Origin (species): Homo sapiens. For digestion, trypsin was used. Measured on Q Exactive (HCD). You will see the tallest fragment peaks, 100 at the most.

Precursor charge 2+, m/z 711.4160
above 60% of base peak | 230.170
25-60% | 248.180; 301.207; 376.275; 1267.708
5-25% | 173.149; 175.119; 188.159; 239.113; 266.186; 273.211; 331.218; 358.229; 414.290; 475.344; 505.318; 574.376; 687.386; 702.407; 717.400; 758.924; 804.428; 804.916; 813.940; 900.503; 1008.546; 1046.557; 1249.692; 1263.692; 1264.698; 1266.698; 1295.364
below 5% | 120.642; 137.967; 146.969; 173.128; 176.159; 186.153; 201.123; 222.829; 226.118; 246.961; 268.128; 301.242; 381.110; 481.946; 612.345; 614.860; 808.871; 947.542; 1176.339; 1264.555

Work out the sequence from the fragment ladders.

A precursor at m/z 711.4160 with charge 2+ means a neutral mass of 1420.817 Da.

y ions, from the C-terminus, starting at water plus a proton (19.018):
y1 376.275: +357.257 = K(+229.16)
y2 505.318: +129.043 = E
y? 1008.546: +503.228 = a stretch that the mass alone does not identify
Last y ion to MH+: 413.28 = tentatively A + L/I, after taking off the terminal +229.16, order unknown

Series: b; read from: N-terminus; start: a proton (1.007):
b1 301.207: +300.200 = A with the terminal +229.16
b2 414.290: +113.083 = L/I
b? 717.400: +303.110 = a stretch that the mass alone does not identify
b? 804.428: +87.028 = S
b? 1046.557: +242.129 = tentatively E + L/I, order unknown
Between the last b ion and the whole peptide (MH+ - H2O): 357.26 = K(+229.16)

Given the precursor mass, the b ion at 804.428 and the y ion at 505.318 break bonds that are 113.09 apart: L/I

Combined: [TMT6plex]-AL(303.110 Da)SLEK[TMT6plex]. These steps give only the mass of each gap. L = Leu or Ile.

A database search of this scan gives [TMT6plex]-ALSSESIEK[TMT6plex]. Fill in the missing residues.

Gap 303.110 -> SSE (303.107)
The peptide's calculated mass is 1420.818 Da.

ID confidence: 98%
Fragment matches:
cleaved tag: 230.17
a1+: 273.21
b1+: 301.21
y1+: 376.28
b2+: 414.29
y2+: 505.32
precursor-H2O++: 702.41
b5+: 717.40
b6+: 804.43
y7+: 1008.55
b8+: 1046.56